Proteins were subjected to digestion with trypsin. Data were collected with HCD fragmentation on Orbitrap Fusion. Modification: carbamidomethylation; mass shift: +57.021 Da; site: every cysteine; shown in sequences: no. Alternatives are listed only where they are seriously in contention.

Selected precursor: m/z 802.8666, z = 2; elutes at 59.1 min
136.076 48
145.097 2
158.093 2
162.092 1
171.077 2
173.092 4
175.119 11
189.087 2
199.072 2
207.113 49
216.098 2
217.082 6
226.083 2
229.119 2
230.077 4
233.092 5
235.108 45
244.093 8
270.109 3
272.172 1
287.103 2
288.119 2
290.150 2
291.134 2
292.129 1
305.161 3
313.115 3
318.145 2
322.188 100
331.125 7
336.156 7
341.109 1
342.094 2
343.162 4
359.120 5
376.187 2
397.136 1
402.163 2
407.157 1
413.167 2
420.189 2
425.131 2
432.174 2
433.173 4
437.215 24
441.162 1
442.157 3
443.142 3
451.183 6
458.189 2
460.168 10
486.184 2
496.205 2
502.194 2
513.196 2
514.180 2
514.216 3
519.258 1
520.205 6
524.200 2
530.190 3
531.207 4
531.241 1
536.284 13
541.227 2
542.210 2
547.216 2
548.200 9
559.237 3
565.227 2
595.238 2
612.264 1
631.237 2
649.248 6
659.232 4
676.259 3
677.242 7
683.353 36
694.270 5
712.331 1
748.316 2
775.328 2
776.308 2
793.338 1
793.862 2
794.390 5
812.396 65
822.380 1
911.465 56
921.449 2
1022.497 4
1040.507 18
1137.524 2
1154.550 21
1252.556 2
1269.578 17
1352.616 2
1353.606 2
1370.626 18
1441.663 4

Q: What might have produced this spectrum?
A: {"YATDNEVEFVDFR": 0.99}

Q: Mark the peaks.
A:
175.119 → y1
322.188 → y2
437.215 → y3
536.284 → y4
683.353 → y5
812.396 → y6
911.465 → y7
1040.507 → y8
1154.550 → y9
1269.578 → y10
1370.626 → y11
1441.663 → y12
235.108 → b2
336.156 → b3
451.183 → b4
565.227 → b5
694.270 → b6
793.338 → b7
158.093 → y1-NH3
305.161 → y2-NH3
420.189 → y3-NH3
519.258 → y4-NH3
794.390 → y6-H2O
1022.497 → y8-H2O
1137.524 → y9-NH3
1252.556 → y10-NH3
1352.616 → y11-H2O
1353.606 → y11-NH3
712.331 → y12-H2O++
318.145 → b3-H2O
433.173 → b4-H2O
547.216 → b5-H2O
548.200 → b5-NH3
676.259 → b6-H2O
677.242 → b6-NH3
775.328 → b7-H2O
776.308 → b7-NH3
207.113 → a2
793.862 → precursor-H2O++
145.097 → int. AT-CO
173.092 → int. AT
189.087 → int. TD-CO
199.072 → int. TD-H2O
216.098 → int. NE-CO
217.082 → int. TD
226.083 → int. NE-H2O
229.119 → int. EV
230.077 → int. DN
244.093 → int. NE
270.109 → int. ATD-H2O
288.119 → int. ATD
313.115 → int. TDN-H2O
331.125 → int. TDN
341.109 → int. DNE-H2O
343.162 → int. NEV
359.120 → int. DNE
376.187 → int. VEF
402.163 → int. ATDN
458.189 → int. DNEV
460.168 → int. TDNE
136.076 → imm. Y

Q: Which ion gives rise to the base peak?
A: The signal at m/z 322.188 corresponds to y2, namely the last 2 residues (FR), charge 1+.